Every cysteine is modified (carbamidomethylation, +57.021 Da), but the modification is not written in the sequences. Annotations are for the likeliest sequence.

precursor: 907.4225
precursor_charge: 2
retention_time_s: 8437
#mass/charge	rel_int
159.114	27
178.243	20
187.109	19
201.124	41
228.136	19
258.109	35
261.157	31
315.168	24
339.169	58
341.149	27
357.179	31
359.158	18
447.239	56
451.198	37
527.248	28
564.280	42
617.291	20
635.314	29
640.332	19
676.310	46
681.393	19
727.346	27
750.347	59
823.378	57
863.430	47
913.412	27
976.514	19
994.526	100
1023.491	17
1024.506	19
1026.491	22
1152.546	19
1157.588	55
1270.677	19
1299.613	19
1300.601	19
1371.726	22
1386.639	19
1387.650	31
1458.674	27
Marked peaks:
261.157  y2 +NK
447.239  y3 +W
676.310  y6 +GGN[Deamidated]
823.378  y7 +F
1023.491  y9 +TV
1152.546  y10 +E
1299.613  y11 +F
1386.639  y12 +S
357.179  b3 +EVQ
339.169  b3-H2O
201.124  a2
1387.650  y12 iso1
Proposed peptide: EVQASFETVFGGN[Deamidated]WNK, probability 95%
Modified residues: deamidation on N13 | Molecular formula: C82H116N20O27 | Calculated mass: 1812.8319 Da | Precursor error: -0.8 ppm

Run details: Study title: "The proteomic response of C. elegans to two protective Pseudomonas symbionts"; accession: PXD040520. The sample was prepared from Caenorhabditis elegans. Conditions of this sample: material: whole body; genotype: wild type; treatment: Pseudomonas lurida MYb11; time: 12 h post L4 (young adult); medium: peptone-free medium plates. The digesting enzyme was trypsin. Spectra from Orbitrap Fusion Lumos, fragmentation method HCD.